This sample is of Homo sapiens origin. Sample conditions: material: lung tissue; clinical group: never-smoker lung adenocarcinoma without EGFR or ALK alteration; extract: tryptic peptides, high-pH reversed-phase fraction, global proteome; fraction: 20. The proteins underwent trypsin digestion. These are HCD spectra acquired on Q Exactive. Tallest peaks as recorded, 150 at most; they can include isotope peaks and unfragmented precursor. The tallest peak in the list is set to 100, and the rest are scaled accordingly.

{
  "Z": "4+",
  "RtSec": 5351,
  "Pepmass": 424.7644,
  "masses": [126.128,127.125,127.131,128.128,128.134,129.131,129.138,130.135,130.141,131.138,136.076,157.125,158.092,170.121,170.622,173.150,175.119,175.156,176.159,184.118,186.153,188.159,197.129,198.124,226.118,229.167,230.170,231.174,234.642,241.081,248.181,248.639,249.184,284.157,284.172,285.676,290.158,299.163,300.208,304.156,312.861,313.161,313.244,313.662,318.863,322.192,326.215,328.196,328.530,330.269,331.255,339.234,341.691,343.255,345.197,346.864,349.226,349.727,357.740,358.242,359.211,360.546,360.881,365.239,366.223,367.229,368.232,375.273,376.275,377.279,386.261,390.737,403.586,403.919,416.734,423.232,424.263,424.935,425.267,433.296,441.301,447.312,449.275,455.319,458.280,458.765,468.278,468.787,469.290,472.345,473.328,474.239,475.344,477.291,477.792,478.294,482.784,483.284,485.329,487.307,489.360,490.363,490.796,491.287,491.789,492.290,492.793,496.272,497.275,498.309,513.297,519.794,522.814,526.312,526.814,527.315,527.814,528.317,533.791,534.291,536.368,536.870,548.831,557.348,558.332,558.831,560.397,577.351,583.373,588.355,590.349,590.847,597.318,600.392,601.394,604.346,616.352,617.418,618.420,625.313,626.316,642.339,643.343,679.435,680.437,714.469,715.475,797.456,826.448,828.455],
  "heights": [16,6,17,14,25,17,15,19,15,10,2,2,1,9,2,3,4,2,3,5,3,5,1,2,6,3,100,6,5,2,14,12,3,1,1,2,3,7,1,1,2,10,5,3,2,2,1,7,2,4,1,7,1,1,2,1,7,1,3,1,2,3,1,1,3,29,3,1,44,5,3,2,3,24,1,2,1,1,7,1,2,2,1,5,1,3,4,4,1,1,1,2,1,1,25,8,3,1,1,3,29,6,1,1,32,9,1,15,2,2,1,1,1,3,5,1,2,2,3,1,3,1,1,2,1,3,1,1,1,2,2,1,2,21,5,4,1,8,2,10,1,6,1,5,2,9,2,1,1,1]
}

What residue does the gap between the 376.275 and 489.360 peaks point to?
Gap 113.085: leucine or isoleucine (L/I), residue mass 113.084.

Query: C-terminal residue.
Lysine, i.e. K.

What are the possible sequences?
[+229.1629]-HEEK[+229.1629]PQLK[+229.1629] - almost certain

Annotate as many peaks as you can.
- 230.17: tag ion
- 376.28: y1
- 491.79: b4^2+
- 367.23: b1
- 489.36: y2
- 128.13: tag reporter
- 600.39: y3-NH3
- 130.14: tag reporter
- 127.13: tag reporter
- 129.13: tag reporter
- 126.13: tag reporter
- 130.14: tag reporter
- 496.27: b2
- 129.14: tag reporter
- 128.13: tag reporter
- 248.64: b2^2+
- 625.31: b3
- 313.16: b3^2+
- 131.14: tag reporter
- 492.29: b4^2+ M+1
- 714.47: y4
- 617.42: y3
- 328.20: b4^3+
- 339.23: a1
- 349.23: y4-NH3^2+
- 226.12: int PQ
- 127.13: tag reporter
- 231.17: tag ion M+1
- 490.36: y2 M+1
- 601.39: y3-NH3 M+1
- 184.12: b1^2+
- 377.28: y1 M+1
- 455.32: int K[+229.1629]P
- 604.35: b6^2+
- 468.28: a2
- 313.66: b3^2+ M+1
- 360.55: b5^3+
- 357.74: y4^2+
- 482.78: b4-H2O^2+
- 368.23: b1 M+1
- 487.31: int EK[+229.1629]
- 536.37: y5^2+
- 198.12: int PQ-CO
- 328.53: b4^3+ M+1
- 618.42: y3 M+1
- 715.48: y4 M+1
- 597.32: a3
- 497.28: b2 M+1
- 492.79: b4^2+ M+2
- 349.73: y4-NH3^2+ M+1
- 483.28: b4-H2O^2+ M+1
- 626.32: b3 M+1
- 616.35: int EEK[+229.1629]
- 536.87: y5^2+ M+1
- 583.37: int K[+229.1629]PQ
- 358.24: y4^2+ M+1
- 304.16: b3-H2O^2+
- 360.88: b5^3+ M+1